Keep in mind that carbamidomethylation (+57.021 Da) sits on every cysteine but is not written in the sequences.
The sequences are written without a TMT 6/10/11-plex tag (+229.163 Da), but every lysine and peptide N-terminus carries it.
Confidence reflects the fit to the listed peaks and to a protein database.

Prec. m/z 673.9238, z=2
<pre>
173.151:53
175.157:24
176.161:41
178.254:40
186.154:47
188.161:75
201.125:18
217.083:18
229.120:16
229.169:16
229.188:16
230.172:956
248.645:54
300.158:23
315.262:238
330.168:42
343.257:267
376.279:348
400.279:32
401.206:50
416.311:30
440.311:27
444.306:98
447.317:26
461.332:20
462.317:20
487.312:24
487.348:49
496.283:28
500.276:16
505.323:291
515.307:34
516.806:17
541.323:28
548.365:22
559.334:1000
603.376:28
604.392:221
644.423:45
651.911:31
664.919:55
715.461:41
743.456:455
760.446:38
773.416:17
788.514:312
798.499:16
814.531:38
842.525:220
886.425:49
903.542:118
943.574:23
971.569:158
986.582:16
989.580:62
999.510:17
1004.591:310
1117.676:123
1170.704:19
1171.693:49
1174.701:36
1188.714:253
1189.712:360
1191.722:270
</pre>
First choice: LTDIAVEK (almost certain)
Modified residues: only the fixed ones | Calculated monoisotopic mass: 1345.8223 Da | From protein: Efflux transporter, RND family, MFP subunit (Dhaf_3233, B8G1J9) | Measured neutral mass: 1345.833 Da | Order not fixed by the main ion series: I4-A5
Peak annotations:
- y1 +K, 376.279
- y2 +E, 505.323
- y3 +V, 604.392
- y5 +IA, 788.514
- y6 +D, 903.542
- y7 +T, 1004.591
- b1 +L, 343.257
- b2 +T, 444.306
- b3 +D, 559.334
- b5 +IA, 743.456
- b6 +V, 842.525
- b7 +E, 971.569
- y2-H2O, 487.312
- y7-H2O, 986.582
- b3-H2O, 541.323
- a1, 315.262
- a2, 416.311
- a5, 715.461
- a6, 814.531
- a7, 943.574
- parent-H2O²⁺, 664.919
- internal-DI-CO, 201.125
- internal-TD, 217.083
- internal-DI, 229.120
- internal-DIA, 300.158
- internal-TDI, 330.168
- internal-TDIA, 401.206
- tag ion, 230.172

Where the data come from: organism=Desulfitobacterium hafniense DCB-2. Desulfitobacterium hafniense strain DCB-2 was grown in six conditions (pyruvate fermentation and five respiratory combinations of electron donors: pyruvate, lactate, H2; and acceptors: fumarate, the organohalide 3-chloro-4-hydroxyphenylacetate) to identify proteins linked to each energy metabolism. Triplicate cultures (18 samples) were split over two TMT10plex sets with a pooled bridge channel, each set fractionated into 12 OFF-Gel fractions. Sample details: strain: DCB-2; material: cells; extract: OFF-Gel peptide fraction; fraction: 02. enzyme=trypsin. Which instrument and fragmentation? Orbitrap Fusion Lumos and HCD.